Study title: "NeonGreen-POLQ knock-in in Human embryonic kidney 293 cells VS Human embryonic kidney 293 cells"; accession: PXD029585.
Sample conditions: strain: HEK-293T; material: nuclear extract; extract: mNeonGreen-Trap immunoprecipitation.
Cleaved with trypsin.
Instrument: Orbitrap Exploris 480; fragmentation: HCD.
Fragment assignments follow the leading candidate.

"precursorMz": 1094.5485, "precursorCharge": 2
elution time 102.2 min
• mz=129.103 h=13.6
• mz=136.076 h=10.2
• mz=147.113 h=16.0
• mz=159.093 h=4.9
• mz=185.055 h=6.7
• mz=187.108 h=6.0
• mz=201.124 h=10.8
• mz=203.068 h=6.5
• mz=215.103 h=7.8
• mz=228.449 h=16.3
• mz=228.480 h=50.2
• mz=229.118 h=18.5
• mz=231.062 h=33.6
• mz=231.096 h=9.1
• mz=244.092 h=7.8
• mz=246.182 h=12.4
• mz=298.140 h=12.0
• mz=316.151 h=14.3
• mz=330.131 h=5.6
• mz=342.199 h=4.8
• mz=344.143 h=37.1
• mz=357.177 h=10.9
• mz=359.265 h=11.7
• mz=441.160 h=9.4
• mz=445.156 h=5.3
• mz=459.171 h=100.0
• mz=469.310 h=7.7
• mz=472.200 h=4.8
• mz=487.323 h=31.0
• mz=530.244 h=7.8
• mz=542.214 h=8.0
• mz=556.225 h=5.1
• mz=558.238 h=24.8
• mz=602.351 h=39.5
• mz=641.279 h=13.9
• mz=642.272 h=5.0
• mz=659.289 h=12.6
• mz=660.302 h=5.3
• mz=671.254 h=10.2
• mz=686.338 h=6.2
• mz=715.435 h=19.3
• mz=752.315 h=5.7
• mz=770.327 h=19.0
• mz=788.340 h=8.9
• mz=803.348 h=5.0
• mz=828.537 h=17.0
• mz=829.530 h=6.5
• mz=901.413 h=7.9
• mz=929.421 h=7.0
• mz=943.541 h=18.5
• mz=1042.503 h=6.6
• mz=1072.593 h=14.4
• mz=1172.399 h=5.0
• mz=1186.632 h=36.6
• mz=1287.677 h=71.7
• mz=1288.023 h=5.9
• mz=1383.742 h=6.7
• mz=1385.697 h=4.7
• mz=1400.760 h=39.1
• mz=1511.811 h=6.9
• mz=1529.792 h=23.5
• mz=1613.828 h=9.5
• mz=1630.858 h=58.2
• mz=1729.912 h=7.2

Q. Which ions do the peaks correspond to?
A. y1-H2O at 129.103 | y1 at 147.113 | int. DV-CO at 187.108 | int. VT at 201.124 | a2 at 203.068 | int. DV at 215.103 | int. DL at 229.118 | b2 at 231.062 | int. TE at 231.096 | int. NE at 244.092 | y2 at 246.182 | a3 at 316.151 | b3 at 344.143 | int. LDQ at 357.177 | y3 at 359.265 | b4-H2O at 441.160 | b4 at 459.171 | y4-H2O at 469.310 | int. NEDL at 472.200 | y4 at 487.323 | a5 at 530.244 | b5 at 558.238 | y5 at 602.351 | b6-H2O at 641.279 | b6 at 659.289 | y6 at 715.435 | b7-H2O at 770.327 | b7 at 788.340 | b8 at 901.413 | y8 at 943.541 | y9 at 1072.593 | y10 at 1186.632 | y11 at 1287.677 | y12-NH3 at 1383.742 | y12 at 1400.760 | y13-H2O at 1511.811 | y13 at 1529.792 | y14-NH3 at 1613.828 | y14 at 1630.858 | y15 at 1729.912

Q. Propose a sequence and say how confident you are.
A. DDLDVTELTNEDLLDQLVK - firm, 99%

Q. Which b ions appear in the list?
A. b2, b3, b4, b5, b6, b7 and b8.

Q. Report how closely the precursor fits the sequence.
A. The theoretical value, m/z 1094.5470, yields a relative error of +1.4 ppm.

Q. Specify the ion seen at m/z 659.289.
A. m/z 659.289, ion b6, the first 6 residues (DDLDVT), charge 1+.

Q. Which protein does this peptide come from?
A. Lamina-associated polypeptide 2, isoform alpha (TMPO, P42166), residues 108 to 126.